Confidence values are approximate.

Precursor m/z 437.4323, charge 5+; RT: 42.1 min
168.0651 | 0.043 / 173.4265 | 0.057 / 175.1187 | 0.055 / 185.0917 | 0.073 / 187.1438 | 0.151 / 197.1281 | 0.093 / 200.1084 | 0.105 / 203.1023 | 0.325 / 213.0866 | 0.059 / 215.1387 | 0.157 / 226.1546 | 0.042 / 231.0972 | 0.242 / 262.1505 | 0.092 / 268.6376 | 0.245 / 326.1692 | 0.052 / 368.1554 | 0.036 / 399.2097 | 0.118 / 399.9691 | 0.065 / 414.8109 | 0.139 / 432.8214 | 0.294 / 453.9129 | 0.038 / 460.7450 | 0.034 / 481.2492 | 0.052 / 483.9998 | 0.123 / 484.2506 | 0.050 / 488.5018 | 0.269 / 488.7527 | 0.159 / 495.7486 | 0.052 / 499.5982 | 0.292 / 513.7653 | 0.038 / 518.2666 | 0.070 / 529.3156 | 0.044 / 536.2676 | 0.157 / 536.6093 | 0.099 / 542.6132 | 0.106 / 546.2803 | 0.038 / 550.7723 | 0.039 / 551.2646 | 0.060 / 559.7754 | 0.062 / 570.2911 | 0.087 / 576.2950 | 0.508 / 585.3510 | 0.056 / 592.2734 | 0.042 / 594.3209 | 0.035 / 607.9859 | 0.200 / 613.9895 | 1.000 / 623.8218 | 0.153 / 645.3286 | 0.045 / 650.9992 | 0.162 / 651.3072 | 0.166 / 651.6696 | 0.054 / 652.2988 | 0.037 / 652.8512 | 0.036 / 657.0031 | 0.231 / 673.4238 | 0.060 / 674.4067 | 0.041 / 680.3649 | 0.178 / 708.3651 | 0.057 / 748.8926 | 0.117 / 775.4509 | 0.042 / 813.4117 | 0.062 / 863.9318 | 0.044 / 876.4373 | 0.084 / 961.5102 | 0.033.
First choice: ITELTEHLKQNPKDHHSR (very high, 99%)
Intensity explained: 64%; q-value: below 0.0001; Measured neutral mass: 2182.125 Da; Stretches of unproven order: I1-T2, P12-D14
Labelled peaks: y1 (175.1187), a2 (187.1438), b2-H2O (197.1281), y3²⁺ (200.1084), internal-TE-CO (203.1023), internal-TE-H2O (213.0866), b2 (215.1387), internal-PK (226.1546), internal-TE (231.0972), y2 (262.1505), y4²⁺ (268.6376), b3-H2O (326.1692), internal-TEH (368.1554), y3 (399.2097), y11³⁺ (453.9129), y8²⁺ (495.7486), y12³⁺ (499.5982), y4 (536.2676), y13³⁺ (542.6132), y9-H2O²⁺ (550.7723), y9-NH3²⁺ (551.2646), y9²⁺ (559.7754), y14³⁺ (576.2950), y15³⁺ (613.9895), y10²⁺ (623.8218), y16³⁺ (657.0031), y11²⁺ (680.3649), y12²⁺ (748.8926), y13²⁺ (813.4117), y14²⁺ (863.9318), y7 (876.4373)

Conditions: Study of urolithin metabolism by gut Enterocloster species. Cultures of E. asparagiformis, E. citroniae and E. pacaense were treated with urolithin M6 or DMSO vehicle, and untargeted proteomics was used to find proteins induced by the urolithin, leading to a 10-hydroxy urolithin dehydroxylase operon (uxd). Experimental condition: material: cell lysate; treatment: vehicle (DMSO); time: 4 h. enzyme=trypsin. Measurements were performed with Orbitrap Fusion as the instrument.